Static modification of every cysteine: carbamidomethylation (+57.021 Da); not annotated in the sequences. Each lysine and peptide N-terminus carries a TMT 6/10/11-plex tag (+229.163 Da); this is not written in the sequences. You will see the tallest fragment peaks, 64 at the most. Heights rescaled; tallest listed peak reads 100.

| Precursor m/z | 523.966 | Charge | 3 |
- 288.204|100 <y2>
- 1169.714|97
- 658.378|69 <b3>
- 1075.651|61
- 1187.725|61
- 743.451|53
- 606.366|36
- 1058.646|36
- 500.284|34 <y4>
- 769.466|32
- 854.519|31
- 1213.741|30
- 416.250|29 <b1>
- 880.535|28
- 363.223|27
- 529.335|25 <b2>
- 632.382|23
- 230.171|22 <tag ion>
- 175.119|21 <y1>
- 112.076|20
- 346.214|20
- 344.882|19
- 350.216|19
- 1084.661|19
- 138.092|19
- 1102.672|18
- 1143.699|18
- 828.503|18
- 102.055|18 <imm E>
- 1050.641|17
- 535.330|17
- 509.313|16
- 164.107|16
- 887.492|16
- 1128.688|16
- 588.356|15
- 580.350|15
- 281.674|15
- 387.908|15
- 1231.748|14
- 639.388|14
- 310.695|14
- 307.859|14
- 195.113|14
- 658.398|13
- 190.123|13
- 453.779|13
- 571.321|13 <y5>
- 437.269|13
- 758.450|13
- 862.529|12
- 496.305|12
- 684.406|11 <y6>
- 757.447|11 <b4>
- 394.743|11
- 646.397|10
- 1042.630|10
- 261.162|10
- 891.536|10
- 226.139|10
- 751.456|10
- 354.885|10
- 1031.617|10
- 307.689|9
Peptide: WLEVEIAPDIR - near certain
Calculated monoisotopic mass: 1568.8765 Da; Bond coverage: 9 of 10; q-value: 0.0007; Species: Homo sapiens; Observed mass: 1568.876 Da; Order not shown by the fragments: P8-D9

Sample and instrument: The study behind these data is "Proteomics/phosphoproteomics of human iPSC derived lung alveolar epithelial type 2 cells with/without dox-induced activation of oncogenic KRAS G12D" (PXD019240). This one is from Homo sapiens. Tryptic digestion, TMT 10-plex labelling of eight samples, pooling, basic reversed-phase HPLC into 12 fractions; each fraction analysed directly for proteome and after phosphopeptide enrichment; HCD on Q Exactive HF-X; MaxQuant/Andromeda peak lists. Conditions of this sample: strain: iPSC line with NKX2-1 GFP and SFTPC tdTomato reporters; material: iPSC-derived alveolar epithelial type 2 cells; genotype: doxycycline-inducible KRAS G12D in AAVS1; extract: whole proteome; tmt mix: doxycycline vs vehicle. Protein digestion was performed with trypsin. MS instrument: Q Exactive HF-X. Processing: isotope clusters collapsed and converted to charge 1; other peaks left as measured.